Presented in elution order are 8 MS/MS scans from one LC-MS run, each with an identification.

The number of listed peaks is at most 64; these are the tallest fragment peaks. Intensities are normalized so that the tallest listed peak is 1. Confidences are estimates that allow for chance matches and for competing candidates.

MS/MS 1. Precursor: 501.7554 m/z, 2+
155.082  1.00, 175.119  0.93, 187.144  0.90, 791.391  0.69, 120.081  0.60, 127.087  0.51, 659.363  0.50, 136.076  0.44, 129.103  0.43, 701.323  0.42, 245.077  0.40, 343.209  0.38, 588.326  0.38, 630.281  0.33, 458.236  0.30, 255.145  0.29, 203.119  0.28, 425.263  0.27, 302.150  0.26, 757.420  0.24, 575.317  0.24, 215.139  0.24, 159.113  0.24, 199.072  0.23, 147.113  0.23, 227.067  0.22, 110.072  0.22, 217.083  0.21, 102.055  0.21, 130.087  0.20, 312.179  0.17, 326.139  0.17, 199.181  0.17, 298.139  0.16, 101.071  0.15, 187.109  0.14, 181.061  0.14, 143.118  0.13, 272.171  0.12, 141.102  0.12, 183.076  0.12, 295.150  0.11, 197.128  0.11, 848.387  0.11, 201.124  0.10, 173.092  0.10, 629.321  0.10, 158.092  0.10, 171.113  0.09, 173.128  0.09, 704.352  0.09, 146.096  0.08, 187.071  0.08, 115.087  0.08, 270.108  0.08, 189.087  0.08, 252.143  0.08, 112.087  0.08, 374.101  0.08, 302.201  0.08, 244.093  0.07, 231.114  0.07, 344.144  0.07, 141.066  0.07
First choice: EDVAYLHR (almost certain)
Chemical formula: C44H67N13O14
Matched intensity: 29%
Cleavages seen: 6 of 7
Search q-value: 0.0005
Protein: Uncharacterized protein (PTTT1_LOCUS22972, A0A8J9TCR5)
Precursor neutral mass: 1001.496 Da
Fragment assignments: {"102.055": "a1", "110.072": "imm H", "112.087": "imm R-NH3", "136.076": "imm Y", "158.092": "y1-NH3", "175.119": "y1", "217.083": "a2", "227.067": "b2-H2O", "245.077": "b2", "295.150": "y2-NH3", "312.179": "y2", "326.139": "b3-H2O", "344.144": "b3", "425.263": "y3", "588.326": "y4", "659.363": "y5"}

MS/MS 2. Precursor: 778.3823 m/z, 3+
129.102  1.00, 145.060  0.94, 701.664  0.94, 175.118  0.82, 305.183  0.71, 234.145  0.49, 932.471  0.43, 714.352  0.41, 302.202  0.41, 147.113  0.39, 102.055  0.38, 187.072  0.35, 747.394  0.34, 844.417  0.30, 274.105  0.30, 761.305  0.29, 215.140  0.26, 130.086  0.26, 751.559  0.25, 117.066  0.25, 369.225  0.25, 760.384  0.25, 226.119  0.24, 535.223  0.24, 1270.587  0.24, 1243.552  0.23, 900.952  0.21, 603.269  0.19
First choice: SGEGTTLVDKNNANANTNNLASK (highly likely)
Chemical formula: C93H157N31O39
Matched intensity: 60%
Cleavages seen: 9 of 22
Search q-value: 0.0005
Protein: Uncharacterized protein (PTTT1_LOCUS9026, A0A8J9S419)
Precursor neutral mass: 2332.125 Da
Fragment assignments: {"102.055": "imm E", "117.066": "a2", "129.102": "y1-H2O", "130.086": "y1-NH3", "145.060": "b2", "147.113": "y1", "187.072": "internal-GE", "215.140": "internal-TL", "234.145": "y2", "274.105": "b3", "305.183": "y3", "747.394": "y7", "844.417": "y16++", "900.952": "y17++", "932.471": "y9", "1270.587": "b13-NH3"}

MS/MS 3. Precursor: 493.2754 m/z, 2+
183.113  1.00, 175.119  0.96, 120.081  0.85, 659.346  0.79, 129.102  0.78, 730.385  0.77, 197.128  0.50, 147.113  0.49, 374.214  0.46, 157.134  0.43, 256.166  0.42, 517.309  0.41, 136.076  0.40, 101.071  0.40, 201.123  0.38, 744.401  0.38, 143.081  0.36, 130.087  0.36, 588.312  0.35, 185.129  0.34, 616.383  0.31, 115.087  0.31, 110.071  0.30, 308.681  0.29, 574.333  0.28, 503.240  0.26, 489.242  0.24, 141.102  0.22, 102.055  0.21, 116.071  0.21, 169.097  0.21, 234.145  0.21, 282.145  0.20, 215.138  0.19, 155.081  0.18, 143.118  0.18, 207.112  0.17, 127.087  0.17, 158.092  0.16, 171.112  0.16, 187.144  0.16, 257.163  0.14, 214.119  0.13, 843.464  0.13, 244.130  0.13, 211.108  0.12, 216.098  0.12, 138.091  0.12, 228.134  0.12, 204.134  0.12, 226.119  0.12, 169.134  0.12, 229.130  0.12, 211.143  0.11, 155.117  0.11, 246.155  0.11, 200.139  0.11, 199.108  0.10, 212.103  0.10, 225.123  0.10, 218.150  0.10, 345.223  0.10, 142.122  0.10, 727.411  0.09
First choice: AALAAVDQAR (almost certain)
Chemical formula: C41H72N14O14
Matched intensity: 31%
Cleavages seen: 8 of 9
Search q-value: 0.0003
Protein: Exocyst complex subunit EXOC6/Sec15 C-terminal domain-containing protein (PHATRDRAFT_42858, B7FPT6)
Precursor neutral mass: 984.536 Da
Fragment assignments: {"101.071": "imm Q", "115.087": "a2", "143.081": "b2", "158.092": "y1-NH3", "175.119": "y1", "229.130": "y2-NH3", "246.155": "y2", "256.166": "b3", "374.214": "y3", "489.242": "y4", "588.312": "y5", "659.346": "y6", "730.385": "y7", "843.464": "y8"}

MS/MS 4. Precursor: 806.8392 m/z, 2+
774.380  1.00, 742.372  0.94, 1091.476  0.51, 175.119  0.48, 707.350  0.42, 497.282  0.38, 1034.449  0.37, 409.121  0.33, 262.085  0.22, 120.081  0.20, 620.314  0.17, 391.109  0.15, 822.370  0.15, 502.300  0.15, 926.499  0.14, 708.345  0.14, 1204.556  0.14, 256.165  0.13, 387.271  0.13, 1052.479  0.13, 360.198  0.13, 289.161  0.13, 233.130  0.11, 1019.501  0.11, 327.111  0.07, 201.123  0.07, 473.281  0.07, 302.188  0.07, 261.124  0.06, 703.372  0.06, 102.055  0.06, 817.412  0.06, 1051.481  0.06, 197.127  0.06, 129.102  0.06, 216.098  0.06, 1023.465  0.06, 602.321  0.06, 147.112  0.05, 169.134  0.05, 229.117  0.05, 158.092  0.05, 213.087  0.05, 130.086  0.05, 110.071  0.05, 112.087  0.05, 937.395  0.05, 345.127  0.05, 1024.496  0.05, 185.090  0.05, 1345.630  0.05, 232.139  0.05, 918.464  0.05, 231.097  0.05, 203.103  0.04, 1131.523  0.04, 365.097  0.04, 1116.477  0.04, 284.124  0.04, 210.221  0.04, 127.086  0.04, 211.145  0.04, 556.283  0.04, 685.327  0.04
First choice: C(cam)TM(ox)LGPDDSPYAGGR (almost certain)
Chemical formula: C65H101N19O25S2
Matched intensity: 38%
Cleavages seen: 12 of 14
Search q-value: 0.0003
Protein: UBC core domain-containing protein (PTTT1_LOCUS20464, A0A8J9SV16)
Precursor neutral mass: 1611.664 Da
Fragment assignments: {"112.087": "imm R-NH3", "158.092": "y1-NH3", "175.119": "y1", "232.139": "y2", "262.085": "b2", "289.161": "y3", "360.198": "y4", "391.109": "b3-H2O", "409.121": "b3", "620.314": "y6", "707.350": "y7", "822.370": "y8", "937.395": "y9", "1034.449": "y10", "1091.476": "y11", "1204.556": "y12"}

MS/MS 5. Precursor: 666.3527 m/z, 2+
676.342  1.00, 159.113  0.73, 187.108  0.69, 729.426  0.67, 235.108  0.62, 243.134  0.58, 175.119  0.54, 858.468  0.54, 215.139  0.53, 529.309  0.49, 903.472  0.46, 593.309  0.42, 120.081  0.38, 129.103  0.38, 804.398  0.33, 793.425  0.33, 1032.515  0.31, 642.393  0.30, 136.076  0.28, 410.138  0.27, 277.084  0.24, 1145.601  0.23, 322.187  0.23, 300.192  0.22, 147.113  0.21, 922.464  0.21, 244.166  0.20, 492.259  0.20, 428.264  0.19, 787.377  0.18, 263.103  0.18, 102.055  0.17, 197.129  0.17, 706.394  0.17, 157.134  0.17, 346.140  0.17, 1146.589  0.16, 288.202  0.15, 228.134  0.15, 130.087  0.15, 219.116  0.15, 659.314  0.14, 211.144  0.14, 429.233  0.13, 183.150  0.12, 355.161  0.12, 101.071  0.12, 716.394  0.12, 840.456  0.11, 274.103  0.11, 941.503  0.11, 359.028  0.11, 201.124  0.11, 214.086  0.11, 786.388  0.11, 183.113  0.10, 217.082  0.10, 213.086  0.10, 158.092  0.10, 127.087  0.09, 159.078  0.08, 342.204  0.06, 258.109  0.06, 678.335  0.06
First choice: SVLEVQPQEFR (almost certain)
Chemical formula: C59H94N16O19
Matched intensity: 39%
Cleavages seen: 7 of 10
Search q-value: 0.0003
Protein: NAD(P)-binding protein (PTTT1_LOCUS8680, A0A8J9SQ72)
Precursor neutral mass: 1330.691 Da
Fragment assignments: {"101.071": "imm Q", "102.055": "imm E", "120.081": "imm F", "158.092": "y1-NH3", "159.113": "a2", "175.119": "y1", "187.108": "b2", "300.192": "b3", "322.187": "y2", "342.204": "internal-VLE", "355.161": "internal-PQE", "429.233": "b4", "659.314": "y5-NH3", "676.342": "y5", "786.388": "y6-H2O", "787.377": "y6-NH3", "804.398": "y6", "903.472": "y7", "1032.515": "y8", "1145.601": "y9"}

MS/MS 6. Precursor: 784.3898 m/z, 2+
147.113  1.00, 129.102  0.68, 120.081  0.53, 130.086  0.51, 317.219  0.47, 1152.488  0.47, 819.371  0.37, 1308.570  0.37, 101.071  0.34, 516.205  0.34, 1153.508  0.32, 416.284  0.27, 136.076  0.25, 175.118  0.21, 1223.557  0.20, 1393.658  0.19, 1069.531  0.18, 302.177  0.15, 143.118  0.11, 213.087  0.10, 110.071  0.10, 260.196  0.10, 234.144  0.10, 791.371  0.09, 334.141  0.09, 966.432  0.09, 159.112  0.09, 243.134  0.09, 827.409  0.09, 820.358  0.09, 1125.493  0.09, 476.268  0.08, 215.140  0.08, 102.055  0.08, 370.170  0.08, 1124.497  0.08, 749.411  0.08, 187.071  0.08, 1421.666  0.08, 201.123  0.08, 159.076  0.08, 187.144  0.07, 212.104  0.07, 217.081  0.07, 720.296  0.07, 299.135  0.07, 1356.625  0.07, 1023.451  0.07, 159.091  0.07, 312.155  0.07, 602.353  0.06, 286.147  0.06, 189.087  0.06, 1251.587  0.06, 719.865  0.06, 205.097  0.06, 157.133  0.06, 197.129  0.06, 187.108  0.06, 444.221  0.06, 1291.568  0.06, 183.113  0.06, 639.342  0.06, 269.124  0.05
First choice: ERDDGFVFGEVGLK (almost certain)
Chemical formula: C70H106N18O23
Matched intensity: 63%
Cleavages seen: 11 of 13
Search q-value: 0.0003
Protein: Uncharacterized protein (PHATRDRAFT_49618, B7GB85)
Precursor neutral mass: 1566.765 Da
Fragment assignments: {"102.055": "a1", "120.081": "imm F", "129.102": "y1-H2O", "130.086": "y1-NH3", "147.113": "y1", "159.076": "internal-GE-CO", "187.071": "internal-GE", "205.097": "internal-GF", "260.196": "y2", "269.124": "b2-NH3", "286.147": "b2", "317.219": "y3", "334.141": "internal-FGE", "416.284": "y4", "516.205": "b4", "602.353": "y6", "719.865": "y13++", "720.296": "b6", "749.411": "y7", "791.371": "a7", "819.371": "b7", "966.432": "b8", "1023.451": "b9", "1124.497": "a10", "1125.493": "a10 iso1", "1152.488": "b10", "1251.587": "b11", "1291.568": "b12-NH3", "1308.570": "b12", "1421.666": "b13"}

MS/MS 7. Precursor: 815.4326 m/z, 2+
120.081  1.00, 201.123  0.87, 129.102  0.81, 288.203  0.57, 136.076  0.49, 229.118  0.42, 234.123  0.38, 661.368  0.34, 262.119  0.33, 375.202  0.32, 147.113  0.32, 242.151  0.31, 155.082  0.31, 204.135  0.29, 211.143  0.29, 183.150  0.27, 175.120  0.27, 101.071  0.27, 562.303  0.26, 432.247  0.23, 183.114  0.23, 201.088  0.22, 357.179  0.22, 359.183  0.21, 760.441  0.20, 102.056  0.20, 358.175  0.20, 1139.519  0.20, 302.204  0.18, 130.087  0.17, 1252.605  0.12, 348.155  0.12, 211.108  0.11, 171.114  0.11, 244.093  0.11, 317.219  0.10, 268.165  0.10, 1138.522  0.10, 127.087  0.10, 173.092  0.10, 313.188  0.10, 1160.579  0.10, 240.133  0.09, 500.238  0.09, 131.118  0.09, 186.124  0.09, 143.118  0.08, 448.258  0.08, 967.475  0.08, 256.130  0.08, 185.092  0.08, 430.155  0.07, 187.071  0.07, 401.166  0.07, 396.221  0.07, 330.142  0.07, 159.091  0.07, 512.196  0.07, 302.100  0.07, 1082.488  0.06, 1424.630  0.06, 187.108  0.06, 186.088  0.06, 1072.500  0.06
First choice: EVIQDADVVVNMIGK (almost certain)
Chemical formula: C70H120N18O24S
Matched intensity: 39%
Cleavages seen: 8 of 14
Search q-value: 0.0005
Protein: NAD-dependent epimerase/dehydratase domain-containing protein (PHATRDRAFT_17671, B7FQ48)
Precursor neutral mass: 1628.851 Da
Fragment assignments: {"101.071": "imm Q", "102.056": "a1", "129.102": "y1-H2O", "130.087": "y1-NH3", "147.113": "y1", "186.124": "y2-H2O", "187.108": "y2-NH3", "201.123": "a2", "204.135": "y2", "211.108": "b2-H2O", "229.118": "b2", "302.100": "internal-DAD", "313.188": "internal-VVN", "317.219": "y3", "357.179": "internal-IQD", "401.166": "internal-DADV", "430.155": "internal-QDAD", "448.258": "y4", "562.303": "y5", "661.368": "y6", "760.441": "y7"}

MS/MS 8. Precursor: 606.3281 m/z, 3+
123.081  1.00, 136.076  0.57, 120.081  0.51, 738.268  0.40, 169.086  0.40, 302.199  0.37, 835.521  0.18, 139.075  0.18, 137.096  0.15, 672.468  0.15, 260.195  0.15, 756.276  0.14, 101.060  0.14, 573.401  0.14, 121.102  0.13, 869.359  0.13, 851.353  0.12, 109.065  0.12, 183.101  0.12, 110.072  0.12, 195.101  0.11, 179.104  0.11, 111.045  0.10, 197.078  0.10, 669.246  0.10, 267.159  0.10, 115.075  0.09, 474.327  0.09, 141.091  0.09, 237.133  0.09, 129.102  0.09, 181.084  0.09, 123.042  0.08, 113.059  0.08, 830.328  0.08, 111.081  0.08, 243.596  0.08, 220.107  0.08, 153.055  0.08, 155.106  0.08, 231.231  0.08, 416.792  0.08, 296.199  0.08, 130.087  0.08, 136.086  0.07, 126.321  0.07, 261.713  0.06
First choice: VHSDDDSILYVVTILK (almost certain)
Chemical formula: C82H133N19O27
Matched intensity: 34%
Cleavages seen: 9 of 15
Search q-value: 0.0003
Protein: V-type proton ATPase subunit C (PHATRDRAFT_55482, B7FTS7)
Precursor neutral mass: 1815.962 Da
Fragment assignments: {"110.072": "imm H", "129.102": "y1-H2O", "130.087": "y1-NH3", "136.076": "imm Y", "237.133": "b2", "260.195": "y2", "474.327": "y4", "573.401": "y5", "669.246": "b6", "672.468": "y6", "738.268": "b7-H2O", "756.276": "b7", "835.521": "y7", "851.353": "b8-H2O", "869.359": "b8"}

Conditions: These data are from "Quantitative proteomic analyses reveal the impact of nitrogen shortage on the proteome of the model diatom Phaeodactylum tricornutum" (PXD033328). In terms of species, the sample is from Phaeodactylum tricornutum. Sample details: strain: Pt1 CCMP2561; material: cells; time: 7 days. Peptides were produced with trypsin as the protease. The mass spectrometer used was Q Exactive HF, with HCD as the fragmentation method.